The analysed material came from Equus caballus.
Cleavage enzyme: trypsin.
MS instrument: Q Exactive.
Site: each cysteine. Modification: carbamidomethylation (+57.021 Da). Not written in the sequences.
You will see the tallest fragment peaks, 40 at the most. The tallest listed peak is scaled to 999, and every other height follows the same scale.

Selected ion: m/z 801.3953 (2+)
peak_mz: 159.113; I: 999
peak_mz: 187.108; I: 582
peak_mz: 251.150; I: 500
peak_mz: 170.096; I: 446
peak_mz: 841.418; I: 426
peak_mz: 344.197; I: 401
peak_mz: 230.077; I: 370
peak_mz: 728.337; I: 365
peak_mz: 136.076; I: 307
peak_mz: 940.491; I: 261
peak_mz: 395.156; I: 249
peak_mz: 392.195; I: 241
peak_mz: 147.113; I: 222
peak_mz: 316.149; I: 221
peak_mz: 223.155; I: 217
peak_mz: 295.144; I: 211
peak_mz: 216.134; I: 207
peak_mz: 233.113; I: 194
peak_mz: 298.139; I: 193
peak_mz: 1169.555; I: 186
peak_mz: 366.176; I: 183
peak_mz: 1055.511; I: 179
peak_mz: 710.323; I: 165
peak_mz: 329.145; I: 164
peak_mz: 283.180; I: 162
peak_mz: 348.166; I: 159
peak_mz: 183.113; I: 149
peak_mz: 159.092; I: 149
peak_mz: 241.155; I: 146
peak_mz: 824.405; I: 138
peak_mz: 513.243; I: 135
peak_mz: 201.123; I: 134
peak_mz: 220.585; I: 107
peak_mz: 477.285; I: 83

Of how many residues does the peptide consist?
A total of 14 residues.

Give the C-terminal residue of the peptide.
Aspartate, D.

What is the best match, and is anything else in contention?
HLDFNTLVDNISVD
Confidence: 99%
Close rivals: none

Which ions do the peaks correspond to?
223.155 [a2]; 233.113 [y2]; 251.150 [b2]; 329.145 [int VDN]; 348.166 [b3-H2O]; 366.176 [b3]; 513.243 [b4]; 710.323 [b6-H2O]; 728.337 [b6]; 824.405 [b7-NH3]; 841.418 [b7]; 940.491 [b8]; 1055.511 [b9]; 1169.555 [b10]

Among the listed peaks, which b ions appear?
b2, b3, b4, b6, b7, b8, b9 and b10.

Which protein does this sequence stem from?
Paraoxonase (PON1, F7DTV1), residues 294 to 307.

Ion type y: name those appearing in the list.
y2.

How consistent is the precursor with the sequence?
The error is +1.7 ppm, given a calculated m/z of 801.3939.